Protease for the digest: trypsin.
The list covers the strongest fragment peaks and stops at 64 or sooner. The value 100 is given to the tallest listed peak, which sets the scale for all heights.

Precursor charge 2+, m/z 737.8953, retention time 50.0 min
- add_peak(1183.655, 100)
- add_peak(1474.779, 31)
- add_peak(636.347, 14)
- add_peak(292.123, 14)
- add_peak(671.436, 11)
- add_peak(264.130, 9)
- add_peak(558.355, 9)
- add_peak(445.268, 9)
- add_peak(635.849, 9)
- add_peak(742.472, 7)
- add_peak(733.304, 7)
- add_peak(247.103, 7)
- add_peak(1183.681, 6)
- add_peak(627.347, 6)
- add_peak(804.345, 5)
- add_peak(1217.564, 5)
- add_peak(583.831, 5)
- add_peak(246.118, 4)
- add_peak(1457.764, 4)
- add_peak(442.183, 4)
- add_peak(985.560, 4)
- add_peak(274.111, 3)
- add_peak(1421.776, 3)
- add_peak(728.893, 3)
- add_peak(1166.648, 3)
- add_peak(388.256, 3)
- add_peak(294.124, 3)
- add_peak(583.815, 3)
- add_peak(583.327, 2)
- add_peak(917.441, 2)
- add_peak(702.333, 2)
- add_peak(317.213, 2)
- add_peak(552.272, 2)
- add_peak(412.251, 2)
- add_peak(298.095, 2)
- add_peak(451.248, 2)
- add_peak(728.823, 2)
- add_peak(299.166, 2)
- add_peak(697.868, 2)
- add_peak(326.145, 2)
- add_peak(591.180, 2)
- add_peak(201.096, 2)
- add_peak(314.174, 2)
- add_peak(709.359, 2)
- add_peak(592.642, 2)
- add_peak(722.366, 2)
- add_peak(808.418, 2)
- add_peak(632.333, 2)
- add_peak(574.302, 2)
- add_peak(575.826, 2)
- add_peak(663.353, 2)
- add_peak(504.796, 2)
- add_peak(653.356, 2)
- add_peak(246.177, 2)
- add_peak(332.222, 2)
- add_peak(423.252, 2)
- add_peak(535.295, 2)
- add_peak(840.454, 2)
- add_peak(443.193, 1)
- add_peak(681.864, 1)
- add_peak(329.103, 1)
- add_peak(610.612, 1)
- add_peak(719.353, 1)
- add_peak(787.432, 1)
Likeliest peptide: (cam)-FSPTNEALIGAAVK
ID confidence: highly likely, 90%
Other possibilities: none found
PTMs: carbamidomethylation on the N-terminus; Molecular formula: C66H107N17O21; Precursor mass error: -4.5 ppm; Share of listed intensity explained: 44%
Explained peaks:
246.177: y2
317.213: y3
388.256: y4
445.268: y5
558.355: y6
671.436: y7
742.472: y8
985.560: y10
1183.681: y12
635.849: y13^2
292.123: b2
733.304: b6
804.345: b7
917.441: b8
535.295: y11-NH3^2
1166.648: y12-NH3
583.327: y12-H2O^2
583.831: y12-NH3^2
627.347: y13-NH3^2
274.111: b2-H2O
264.130: a2
728.893: precursor-H2O^2
1474.779: precursor
299.166: internal GAAV